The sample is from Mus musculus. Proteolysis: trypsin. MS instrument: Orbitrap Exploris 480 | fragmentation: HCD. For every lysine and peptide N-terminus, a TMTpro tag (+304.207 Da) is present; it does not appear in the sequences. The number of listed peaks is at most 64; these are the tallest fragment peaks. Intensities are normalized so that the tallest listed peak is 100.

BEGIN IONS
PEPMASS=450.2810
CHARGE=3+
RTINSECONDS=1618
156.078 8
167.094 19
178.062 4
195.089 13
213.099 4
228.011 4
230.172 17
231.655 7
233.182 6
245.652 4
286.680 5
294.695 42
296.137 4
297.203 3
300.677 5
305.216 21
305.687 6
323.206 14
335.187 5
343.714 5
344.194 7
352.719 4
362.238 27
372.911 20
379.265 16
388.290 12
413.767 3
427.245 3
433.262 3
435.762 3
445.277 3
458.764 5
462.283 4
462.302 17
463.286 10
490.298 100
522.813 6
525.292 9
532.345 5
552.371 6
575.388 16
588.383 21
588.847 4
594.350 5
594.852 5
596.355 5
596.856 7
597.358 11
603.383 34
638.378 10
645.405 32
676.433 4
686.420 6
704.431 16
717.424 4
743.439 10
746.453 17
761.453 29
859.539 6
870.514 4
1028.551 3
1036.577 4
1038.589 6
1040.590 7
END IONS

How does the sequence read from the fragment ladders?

At charge 3+, a precursor m/z of 450.2810 gives a neutral mass of 1347.821 Da.

The y-ion series, read from the C-terminus, with a start of 19.018 (water plus a proton):
y2 588.383: +569.365 = tentatively H + K(+304.21), order unknown
y3 645.405: +57.022 = G
y4 746.453: +101.048 = T
y5 859.539: +113.086 = L/I
Last y -> MH+ (whole peptide): 489.29 = tentatively A + N, or G + Q, after taking off the terminal +304.21, order unknown

b ions, from the N-terminus, starting at a proton (1.007):
b1 362.238: +361.231 = G with the terminal +304.21
b2 490.298: +128.060 = Q
b3 603.383: +113.085 = L/I
b4 704.431: +101.048 = T
b5 761.453: +57.022 = G
Last b ion to MH+ minus water: 569.36 = tentatively H + K(+304.21), order unknown

Together the steps give GQLTG<gap 569.365>, with each open stretch written as its mass. L stands for leucine or isoleucine, which have the same mass.

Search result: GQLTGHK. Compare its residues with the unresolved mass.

HK(+304.21) accounts for the 569.365 gap (calc. 569.361).
Calculated mass 1347.812 Da; observed 1347.821 Da.

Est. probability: 98%
Peak assignments: y2 at 588.38, y2++ at 294.70, y3 at 645.41, y3++ at 323.21, y4 at 746.45, y5 at 859.54, b1 at 362.24, b2 at 490.30, b3 at 603.38, b4 at 704.43, b5 at 761.45, b4-H2O at 686.42, b5-H2O at 743.44, a2 at 462.30, a3 at 575.39, a4 at 676.43, GH-CO internal at 167.09, GH internal at 195.09, TGH internal at 296.14, whole tag at 305.22